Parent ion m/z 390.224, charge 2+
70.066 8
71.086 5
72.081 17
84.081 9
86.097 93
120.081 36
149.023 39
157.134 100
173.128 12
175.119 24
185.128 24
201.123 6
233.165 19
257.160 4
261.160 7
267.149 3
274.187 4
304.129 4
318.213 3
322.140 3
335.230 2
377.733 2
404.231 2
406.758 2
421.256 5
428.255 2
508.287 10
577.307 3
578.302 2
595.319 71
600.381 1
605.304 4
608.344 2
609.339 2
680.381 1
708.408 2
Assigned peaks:
175.119 y1
274.187 y2
421.256 y3
508.287 y4
595.319 y5
708.408 y6
185.128 b2
257.160 y2-NH3
404.231 y3-NH3
577.307 y5-H2O
157.134 a2
173.128 internal-LS-CO
201.123 internal-LS
304.129 internal-SSF-H2O
322.140 internal-SSF
72.081 imm. V
86.097 imm. L/I
120.081 imm. F
Candidates, best first:
* ALSSFVR: very high, 99%
Monoisotopic mass: 778.4337 Da | Share of listed intensity explained: 79% | Bond coverage: 6 of 6 | Taxon: Mus musculus | Precursor neutral mass: 778.433 Da | Order taken from the database: none

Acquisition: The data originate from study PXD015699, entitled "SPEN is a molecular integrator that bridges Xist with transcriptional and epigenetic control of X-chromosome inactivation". Species sampled: Mus musculus. Recorded for this sample: material: nuclear extract; extract: GFP-trap immunoprecipitate. For digestion, trypsin was used. Which instrument and fragmentation? Q Exactive HF-X and HCD.